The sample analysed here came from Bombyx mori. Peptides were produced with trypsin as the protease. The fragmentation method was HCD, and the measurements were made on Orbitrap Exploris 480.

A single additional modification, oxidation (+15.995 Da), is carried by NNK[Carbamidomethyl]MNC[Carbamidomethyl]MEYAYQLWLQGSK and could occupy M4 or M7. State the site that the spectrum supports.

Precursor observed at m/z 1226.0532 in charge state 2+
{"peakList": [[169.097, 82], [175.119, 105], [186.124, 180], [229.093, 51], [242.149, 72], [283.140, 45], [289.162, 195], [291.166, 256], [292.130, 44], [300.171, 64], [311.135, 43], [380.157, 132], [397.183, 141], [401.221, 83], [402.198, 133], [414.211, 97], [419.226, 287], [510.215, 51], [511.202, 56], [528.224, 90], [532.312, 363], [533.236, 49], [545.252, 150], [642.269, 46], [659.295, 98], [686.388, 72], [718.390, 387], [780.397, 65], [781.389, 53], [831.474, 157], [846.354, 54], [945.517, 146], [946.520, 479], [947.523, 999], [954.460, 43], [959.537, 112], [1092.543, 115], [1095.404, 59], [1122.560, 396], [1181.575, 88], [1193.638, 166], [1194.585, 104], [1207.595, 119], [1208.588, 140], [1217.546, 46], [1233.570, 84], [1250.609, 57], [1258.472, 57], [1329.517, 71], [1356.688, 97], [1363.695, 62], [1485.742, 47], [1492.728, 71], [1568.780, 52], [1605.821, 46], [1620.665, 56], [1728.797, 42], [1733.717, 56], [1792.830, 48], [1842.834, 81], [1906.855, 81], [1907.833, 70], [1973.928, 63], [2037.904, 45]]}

M7 carries the modification: NNK[Carbamidomethyl]MNC[Carbamidomethyl]M[Oxidation]EYAYQLWLQGSK. There is a fit between b4+ at 545.252, b5+ at 659.295 and y15+ at 1906.855 and M7, and none between b4+ at 545.252, b5+ at 659.295 and y15+ at 1906.855 and M4.

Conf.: strong, 85%
Peak annotations: {"y6+": 718.390, "y5+": 532.312, "y4+": 419.226, "y3+": 291.166, "y10+": 1193.638, "y7+": 831.474, "b4+": 545.252, "b3-NH3+": 397.183, "y4-NH3+": 402.198, "y8+": 959.537, "b5+": 659.295, "y11+": 1356.688, "b3+": 414.211, "b4-NH3+": 528.224, "y4-H2O+": 401.221, "y15+": 1906.855, "int(QL)": 242.149, "b10+": 1329.517, "int(LW)": 300.171, "b8+": 1095.404, "b9+": 1258.472, "b13+": 1733.717, "y13-CH4SO+": 1568.780, "b2+": 229.093, "y14+": 1792.830, "y12+": 1485.742, "b5-NH3+": 642.269, "precursor-NH3++": 1217.546, "y16+": 2037.904, "int(YQ)": 292.130}